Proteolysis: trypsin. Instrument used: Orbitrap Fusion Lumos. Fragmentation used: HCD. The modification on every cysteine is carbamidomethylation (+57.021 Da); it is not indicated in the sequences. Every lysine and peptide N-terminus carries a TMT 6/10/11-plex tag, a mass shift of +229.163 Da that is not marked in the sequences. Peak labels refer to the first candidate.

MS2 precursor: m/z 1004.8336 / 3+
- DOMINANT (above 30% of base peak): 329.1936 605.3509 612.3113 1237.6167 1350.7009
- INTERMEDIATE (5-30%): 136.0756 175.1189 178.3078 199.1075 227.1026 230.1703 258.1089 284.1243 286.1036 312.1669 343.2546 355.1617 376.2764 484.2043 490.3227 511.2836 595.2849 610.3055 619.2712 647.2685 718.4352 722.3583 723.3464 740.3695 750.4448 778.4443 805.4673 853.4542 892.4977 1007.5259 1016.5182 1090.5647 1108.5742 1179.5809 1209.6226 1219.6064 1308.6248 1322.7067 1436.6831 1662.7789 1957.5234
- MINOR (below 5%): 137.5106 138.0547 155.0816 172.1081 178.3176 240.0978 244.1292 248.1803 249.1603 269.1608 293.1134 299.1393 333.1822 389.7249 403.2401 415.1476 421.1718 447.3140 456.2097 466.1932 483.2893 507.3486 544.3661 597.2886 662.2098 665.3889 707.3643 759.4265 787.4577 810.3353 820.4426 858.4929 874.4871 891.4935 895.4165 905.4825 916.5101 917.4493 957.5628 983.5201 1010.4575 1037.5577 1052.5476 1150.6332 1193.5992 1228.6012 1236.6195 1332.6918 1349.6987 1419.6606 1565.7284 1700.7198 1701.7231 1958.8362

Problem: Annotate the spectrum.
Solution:
  175.1189 y(1) +R
  329.1936 y(3) +PG
  612.3113 y(6) +PGE
  740.3695 y(7) +Q
  853.4542 y(8) +L
  1016.5182 y(9) +Y
  1179.5809 y(10) +Y
  1308.6248 y(11) +E
  1436.6831 y(12) +Q
  1565.7284 y(13) +E
  1662.7789 y(14) +P
  343.2546 b(1) +L
  490.3227 b(2) +F
  605.3509 b(3) +D
  718.4352 b(4) +L
  805.4673 b(5) +S
  892.4977 b(6) +S
  1007.5259 b(7) +D
  1108.5742 b(8) +T
  1237.6167 b(9) +E
  1350.7009 b(10) +L
  312.1669 y(3)-NH3
  595.2849 y(6)-NH3
  722.3583 y(7)-H2O
  723.3464 y(7)-NH3
  1419.6606 y(12)-NH3
  787.4577 b(5)-H2O
  874.4871 b(6)-H2O
  1090.5647 b(8)-H2O
  1219.6064 b(9)-H2O
  1332.6918 b(10)-H2O
  1209.6226 a(9)
  1322.7067 a(10)
  155.0816 PG internal
  199.1075 PE-CO internal
  227.1026 PE internal
  240.0978 EQ-H2O internal
  258.1089 EQ internal
  284.1243 PGE internal
  293.1134 EY internal
  355.1617 PEQ internal
  421.1718 QEY internal
  484.2043 PEQE internal
  647.2685 PEQEY internal
  810.3353 PEQEYY internal
  136.0756 immonium Y
  230.1703 intact tag

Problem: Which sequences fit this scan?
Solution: LFDLSSDTELPEQEYYLQPGEPGR (99%)
Probably co-isolated: ELWTVVFPSESEK, charge 2, m/z 1005.05; its peaks: y(1) 376.2764, b(4) 759.4265, b(5) 858.4929, y(6) 905.4825, b(6) 957.5628, y(7) 1052.5476